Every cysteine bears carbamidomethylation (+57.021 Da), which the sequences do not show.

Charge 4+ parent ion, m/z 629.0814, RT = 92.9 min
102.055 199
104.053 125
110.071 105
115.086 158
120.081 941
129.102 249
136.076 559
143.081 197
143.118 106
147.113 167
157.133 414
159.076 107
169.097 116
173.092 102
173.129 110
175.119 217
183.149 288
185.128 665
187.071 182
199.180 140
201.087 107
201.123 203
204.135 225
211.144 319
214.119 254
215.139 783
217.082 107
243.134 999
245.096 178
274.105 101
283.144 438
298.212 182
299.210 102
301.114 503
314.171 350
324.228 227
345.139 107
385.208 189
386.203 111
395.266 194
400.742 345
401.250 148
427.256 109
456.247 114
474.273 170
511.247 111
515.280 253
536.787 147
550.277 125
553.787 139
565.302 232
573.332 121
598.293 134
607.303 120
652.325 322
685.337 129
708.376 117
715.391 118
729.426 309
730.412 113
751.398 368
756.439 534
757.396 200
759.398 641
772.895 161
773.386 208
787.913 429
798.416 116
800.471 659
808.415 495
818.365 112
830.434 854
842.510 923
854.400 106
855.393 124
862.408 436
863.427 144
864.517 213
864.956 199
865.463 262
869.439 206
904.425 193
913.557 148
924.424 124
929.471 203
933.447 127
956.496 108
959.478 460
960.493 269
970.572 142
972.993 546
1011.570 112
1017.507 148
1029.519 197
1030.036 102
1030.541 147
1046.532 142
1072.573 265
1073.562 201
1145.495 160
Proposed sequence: LEAAALSEIAENTERDPGFRVPK
Reliability: 0.99
Modifications: none
Theoretical neutral mass: 2512.2922 Da
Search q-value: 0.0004
Measured neutral mass: 2512.296 Da
Residues the ladder does not order: L1-E2, N12-D16, P17-P22
What each peak is:
imm(E) 102.055
imm(F) 120.081
y1-H2O+ 129.102
y1+ 147.113
int(AAA) 214.119
a2+ 215.139
b2+ 243.134
b3+ 314.171
int(ENT) 345.139
b4+ 385.208
y7++ 400.742
b5+ 456.247
y12++ 708.376
y13++ 772.895
y7+ 800.471
y14++ 808.415
y15++ 864.956
y15++ M+1 865.463
y16++ 929.471
y17++ 972.993
Probable second peptide in the scan: LALEAGDIDIAR/2 at m/z 628.84, with y1+ 175.119, b2+ 185.128, b3+ 298.212, b4+ 427.256, y7+ 759.398, y8+ 830.434, y9+ 959.478

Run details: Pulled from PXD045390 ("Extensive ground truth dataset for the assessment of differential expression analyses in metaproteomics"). enzyme=trypsin. Acquisition details: instrument Orbitrap Exploris 480, fragmentation HCD.